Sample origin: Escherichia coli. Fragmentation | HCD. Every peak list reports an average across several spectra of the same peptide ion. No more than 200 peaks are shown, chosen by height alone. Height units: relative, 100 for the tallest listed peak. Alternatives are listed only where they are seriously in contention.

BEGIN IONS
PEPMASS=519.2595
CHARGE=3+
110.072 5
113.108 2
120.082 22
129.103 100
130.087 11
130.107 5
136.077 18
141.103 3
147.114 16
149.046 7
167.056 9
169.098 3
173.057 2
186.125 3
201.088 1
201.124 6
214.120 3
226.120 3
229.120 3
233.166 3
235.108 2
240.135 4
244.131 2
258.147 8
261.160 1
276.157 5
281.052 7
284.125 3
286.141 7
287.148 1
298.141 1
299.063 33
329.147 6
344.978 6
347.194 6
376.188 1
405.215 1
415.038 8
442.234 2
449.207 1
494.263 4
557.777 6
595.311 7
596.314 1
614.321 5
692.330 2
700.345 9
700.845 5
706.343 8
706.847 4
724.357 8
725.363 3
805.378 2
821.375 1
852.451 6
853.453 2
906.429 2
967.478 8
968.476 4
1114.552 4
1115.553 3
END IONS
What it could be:
#1 (cam)-VGDLFDKETFAEK [confident, 98%]
Modifications: carbamidomethylation on the N-terminus | Calculated monoisotopic mass: 1554.7566 Da | Protein match: Adenylosuccinate synthetase (purA, P0A7D4) | Position in protein: 149-161 | Protein's organism: Escherichia coli
Peak annotations:
- 120.082: imm(F)
- 129.103: a1
- 130.087: y1-NH3
- 130.107: a1 isotope
- 147.114: y1
- 173.057: int. GD
- 186.125: a2
- 201.088: int. AE
- 201.124: int. DL-CO
- 214.120: b2
- 229.120: int. DL
- 233.166: int. LF-CO
- 244.131: int. DK
- 258.147: y2-H2O
- 261.160: int. LF
- 276.157: y2
- 286.141: int. GDL
- 287.148: int. GDL isotope
- 329.147: b3
- 347.194: y3
- 376.188: int. DLF
- 442.234: b4
- 449.207: int. ETFA
- 494.263: y4
- 557.777: y9++
- 595.311: y5
- 596.314: y5 isotope
- 614.321: y10++
- 700.345: y12++
- 700.845: y12++ isotope
- 706.343: y6-H2O
- 724.357: y6
- 725.363: y6 isotope
- 852.451: y7
- 853.453: y7 isotope
- 967.478: y8
- 968.476: y8 isotope
- 1114.552: y9
- 1115.553: y9 isotope